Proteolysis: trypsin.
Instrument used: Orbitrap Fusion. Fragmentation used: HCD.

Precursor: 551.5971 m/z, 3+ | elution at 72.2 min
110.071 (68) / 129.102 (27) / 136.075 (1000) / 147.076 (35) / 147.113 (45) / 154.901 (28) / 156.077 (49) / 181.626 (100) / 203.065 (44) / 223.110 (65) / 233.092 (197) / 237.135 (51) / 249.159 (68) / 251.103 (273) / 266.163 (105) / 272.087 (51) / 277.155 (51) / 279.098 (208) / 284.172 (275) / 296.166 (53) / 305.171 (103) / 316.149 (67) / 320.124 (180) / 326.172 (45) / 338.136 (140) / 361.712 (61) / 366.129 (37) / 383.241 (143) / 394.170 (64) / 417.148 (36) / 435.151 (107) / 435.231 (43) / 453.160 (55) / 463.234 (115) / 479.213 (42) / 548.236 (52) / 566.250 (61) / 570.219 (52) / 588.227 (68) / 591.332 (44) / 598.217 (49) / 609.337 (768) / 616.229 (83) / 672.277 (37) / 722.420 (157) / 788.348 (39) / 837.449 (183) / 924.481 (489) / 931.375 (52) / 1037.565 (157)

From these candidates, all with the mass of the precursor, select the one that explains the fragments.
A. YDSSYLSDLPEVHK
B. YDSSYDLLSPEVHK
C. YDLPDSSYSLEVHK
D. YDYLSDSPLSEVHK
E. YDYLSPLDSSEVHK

Select A (YDSSYLSDLPEVHK). b and y ions with a match: 15 for A, 10 for B, 4 for C, 4 for D and 4 for E.

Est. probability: 0.99
Ions assigned: imm(H) (110.07) | y1-H2O (129.10) | imm(Y) (136.08) | y1 (147.11) | internal DS (203.07) | internal VH (237.14) | internal YL-CO (249.16) | a2 (251.10) | y2-H2O (266.16) | internal YL (277.16) | b2 (279.10) | y2 (284.17) | y5-H2O 2+ (296.17) | y5 2+ (305.17) | internal LSD (316.15) | internal DLP (326.17) | a3 (338.14) | y6 2+ (361.71) | b3 (366.13) | y3 (383.24) | b4-H2O (435.15) | b4 (453.16) | internal PEVH (463.23) | internal YLSD (479.21) | y5-H2O (591.33) | b5-H2O (598.22) | y5 (609.34) | b5 (616.23) | y6 (722.42) | y7 (837.45) | y8 (924.48) | b8 (931.38) | y9 (1037.57)